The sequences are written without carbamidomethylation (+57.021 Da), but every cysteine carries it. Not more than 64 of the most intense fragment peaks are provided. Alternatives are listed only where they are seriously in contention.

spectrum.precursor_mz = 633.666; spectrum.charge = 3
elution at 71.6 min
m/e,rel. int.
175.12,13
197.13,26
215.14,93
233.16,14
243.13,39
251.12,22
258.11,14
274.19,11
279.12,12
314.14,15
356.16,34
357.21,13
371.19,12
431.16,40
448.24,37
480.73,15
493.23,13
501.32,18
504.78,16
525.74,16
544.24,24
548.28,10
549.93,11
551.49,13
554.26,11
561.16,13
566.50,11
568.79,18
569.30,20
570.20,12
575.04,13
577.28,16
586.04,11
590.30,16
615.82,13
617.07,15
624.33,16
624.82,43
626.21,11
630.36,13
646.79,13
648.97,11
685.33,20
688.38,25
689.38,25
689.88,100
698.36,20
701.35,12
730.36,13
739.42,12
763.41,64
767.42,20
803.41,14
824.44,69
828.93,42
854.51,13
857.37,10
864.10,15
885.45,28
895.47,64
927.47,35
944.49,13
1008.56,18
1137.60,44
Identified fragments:
y1	175.12
a2	215.14
b2	243.13
int MF-CO	251.12
int QE	258.11
y2	274.19
int MF	279.12
b3-H2O	356.16
int LQE	371.19
y8++	448.24
y4	501.32
y9++	504.78
y10++	569.30
y11-H2O++	624.33
y11-NH3++	624.82
y5	630.36
y12++	689.88
y13++	763.41
y6	767.42
y7	824.44
y14++	828.93
y8	895.47
y9	1008.56
y10	1137.60
Match: EIMFLQELAGHENIVR
Chance of being right: 0.99
Molecular formula: C84H135N23O25S
Calculated monoisotopic mass: 1897.9720 Da
Share of listed intensity explained: 56%
Cleavages seen: 12 of 15
Protein: Mitogen-activated protein kinase (TGME49_233010, S8GK09)

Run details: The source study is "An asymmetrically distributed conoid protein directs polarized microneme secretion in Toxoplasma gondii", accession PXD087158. The sample derives from Toxoplasma gondii ME49. Proximity-labelling proteomics in Toxoplasma gondii to map protein neighbourhoods of the inner conoid. CF5-TurboID samples were compared with cytosolic TurboID controls, and N- and C-terminal ICAT TurboID fusions were compared with matching controls, with two to three biological replicates each. The sample: extract: streptavidin enrichment of biotinylated proteins, in-gel tryptic digest. The enzyme used for digestion was trypsin.